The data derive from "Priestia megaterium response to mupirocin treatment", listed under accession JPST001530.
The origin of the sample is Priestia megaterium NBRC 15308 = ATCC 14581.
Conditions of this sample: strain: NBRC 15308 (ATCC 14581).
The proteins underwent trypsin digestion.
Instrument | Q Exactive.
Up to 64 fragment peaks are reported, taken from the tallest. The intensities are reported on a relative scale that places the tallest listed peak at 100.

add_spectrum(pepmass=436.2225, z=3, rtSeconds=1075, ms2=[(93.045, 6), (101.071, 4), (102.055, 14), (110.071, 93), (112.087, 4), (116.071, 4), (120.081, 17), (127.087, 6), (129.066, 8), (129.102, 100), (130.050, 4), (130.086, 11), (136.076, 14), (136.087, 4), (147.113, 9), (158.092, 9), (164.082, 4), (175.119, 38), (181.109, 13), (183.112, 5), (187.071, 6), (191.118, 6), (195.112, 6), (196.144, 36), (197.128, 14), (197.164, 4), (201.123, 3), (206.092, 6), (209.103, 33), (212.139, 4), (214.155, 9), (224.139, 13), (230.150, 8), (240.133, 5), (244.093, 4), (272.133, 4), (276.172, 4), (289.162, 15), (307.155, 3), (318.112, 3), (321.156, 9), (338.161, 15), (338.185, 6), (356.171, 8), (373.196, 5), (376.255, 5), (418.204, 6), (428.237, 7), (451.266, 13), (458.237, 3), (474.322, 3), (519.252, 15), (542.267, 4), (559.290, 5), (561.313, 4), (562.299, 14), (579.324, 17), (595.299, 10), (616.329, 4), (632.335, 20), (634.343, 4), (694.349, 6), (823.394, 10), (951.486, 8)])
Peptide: HAFKEDQIYR
Confidence: high
Modifications: none
Formula: C59H87N17O17
Calculated mass: 1305.6466 Da
Explained intensity: 49%
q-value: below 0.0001
Order not fixed by the main ion series: H1-A2
Explained peaks: 101.071 (imm. Q); 102.055 (imm. E); 110.071 (imm. H); 112.087 (imm. R-NH3); 120.081 (imm. F); 136.076 (imm. Y); 158.092 (y1-NH3); 175.119 (y1); 181.109 (a2); 209.103 (b2); 244.093 (internal-DQ); 276.172 (internal-FK); 307.155 (b5²⁺); 321.156 (y2-NH3); 338.161 (b3-H2O); 338.185 (y2); 356.171 (b3); 451.266 (y3); 561.313 (y4-H2O); 562.299 (y4-NH3); 579.324 (y4); 595.299 (b5-H2O); 694.349 (y5); 823.394 (y6); 951.486 (y7)